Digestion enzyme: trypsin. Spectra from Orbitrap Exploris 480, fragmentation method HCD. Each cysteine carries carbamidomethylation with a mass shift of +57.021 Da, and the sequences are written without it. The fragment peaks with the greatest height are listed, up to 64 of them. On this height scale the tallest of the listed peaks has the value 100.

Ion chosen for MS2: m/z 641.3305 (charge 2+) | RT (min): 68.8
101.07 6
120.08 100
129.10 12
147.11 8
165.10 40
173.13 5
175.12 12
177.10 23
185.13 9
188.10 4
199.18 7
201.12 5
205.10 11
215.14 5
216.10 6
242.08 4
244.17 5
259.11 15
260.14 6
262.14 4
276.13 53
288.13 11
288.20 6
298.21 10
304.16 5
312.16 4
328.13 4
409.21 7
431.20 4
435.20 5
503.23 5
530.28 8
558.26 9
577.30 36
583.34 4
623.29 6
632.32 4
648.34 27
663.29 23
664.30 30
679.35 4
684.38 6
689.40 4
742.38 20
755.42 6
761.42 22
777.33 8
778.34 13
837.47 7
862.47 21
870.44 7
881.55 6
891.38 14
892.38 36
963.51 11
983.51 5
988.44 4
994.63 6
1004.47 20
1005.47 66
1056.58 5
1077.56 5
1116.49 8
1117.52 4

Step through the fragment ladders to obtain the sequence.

The precursor's neutral mass is 1280.646 Da, given m/z 641.3305 and charge 2+.

Series: y; read from: C-terminus; start: water plus a proton (19.018):
y1 147.11: +128.09 = K
y2 262.14: +115.03 = D
y3 409.21: +147.07 = F
y5 577.30: +168.09 = a gap that could be A + P
y6 648.34: +71.04 = A
y7 761.42: +113.08 = L/I
y8 862.47: +101.05 = T
y9 963.51: +101.04 = T
y10 1077.56: +114.05 = N
Last y ion to whole peptide (MH+): 204.09 = a gap that could be F + G

Combined: [204.09]NTTLA[168.09]FDK. These steps give only the mass of each gap. Any L could be I.

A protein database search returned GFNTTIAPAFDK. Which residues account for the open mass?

204.09 Da is GF, whose residues add up to 204.090.
168.09 Da is PA, whose residues add up to 168.090.
The whole peptide comes to 1280.640 Da, against 1280.646 measured.

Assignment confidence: confident, 99%
Fragment assignments: 147.11 = y1 | 262.14 = y2 | 409.21 = y3 | 577.30 = y5 | 648.34 = y6 | 761.42 = y7 | 862.47 = y8 | 963.51 = y9 | 1077.56 = y10 | 205.10 = b2 | 129.10 = y1-H2O | 530.28 = y10-H2O++ | 503.23 = b5-H2O | 1117.52 = b11-H2O | 177.10 = a2 | 632.32 = precursor-H2O++ | 431.20 = internal-PAFD | 120.08 = imm F
Looks chimeric with: FQLNNPMMER (2+, m/z 640.30): 175.12 = y1 | 276.13 = b2 | 304.16 = y2 | 435.20 = y3 | 663.29 = y5 | 891.38 = y7 | 1004.47 = y8